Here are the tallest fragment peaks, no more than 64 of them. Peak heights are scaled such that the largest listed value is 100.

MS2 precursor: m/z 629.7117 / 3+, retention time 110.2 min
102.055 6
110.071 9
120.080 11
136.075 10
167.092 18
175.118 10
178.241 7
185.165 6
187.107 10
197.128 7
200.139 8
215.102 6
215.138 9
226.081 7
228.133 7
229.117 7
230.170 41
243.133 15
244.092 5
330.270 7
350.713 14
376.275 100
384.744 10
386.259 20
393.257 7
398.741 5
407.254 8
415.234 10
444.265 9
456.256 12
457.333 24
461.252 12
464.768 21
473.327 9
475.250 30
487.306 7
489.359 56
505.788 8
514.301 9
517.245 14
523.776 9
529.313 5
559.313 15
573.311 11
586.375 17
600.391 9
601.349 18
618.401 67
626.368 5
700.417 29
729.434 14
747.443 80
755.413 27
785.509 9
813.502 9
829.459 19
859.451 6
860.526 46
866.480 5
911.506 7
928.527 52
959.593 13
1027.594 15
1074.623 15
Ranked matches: {"VK[+229.1629]ENIDVLEELK[+229.1629]": "confident"}
Molecular formula: C79[13C]8H149N17[15N]2O26
Theoretical neutral mass: 1886.1130 Da
Bonds covered: 10 of 11
Organism: Felis catus
Precursor neutral mass: 1886.113 Da
Assigned peaks: 376.275 y1, 489.359 y2, 618.401 y3, 747.443 y4, 860.526 y5, 959.593 y6, 1074.623 y7, 457.333 b2, 586.375 b3, 700.417 b4, 350.713 b4^2, 813.502 b5, 407.254 b5^2, 928.527 b6, 464.768 b6^2, 1027.594 b7, 514.301 b7^2, 600.391 y3-H2O, 729.434 y4-H2O, 398.741 b5-NH3^2, 911.506 b6-NH3, 456.256 b6-NH3^2, 505.788 b7-NH3^2, 785.509 a5, 187.107 internal DV-CO, 200.139 internal NI-CO, 215.102 internal DV, 215.138 internal LE-CO, 226.081 internal EN-H2O, 228.133 internal NI, 229.117 internal ID, 243.133 internal LE, 244.092 internal EN, 487.306 internal K[+229.1629]E, 601.349 internal K[+229.1629]EN, 102.055 imm(E), 230.170 whole tag

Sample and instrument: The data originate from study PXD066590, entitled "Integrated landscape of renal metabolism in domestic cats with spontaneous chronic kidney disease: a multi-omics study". The sample comes from Felis catus. The sample: material: kidney cortex. Proteins were proteolysed with trypsin. Spectrometer: Orbitrap Fusion Lumos.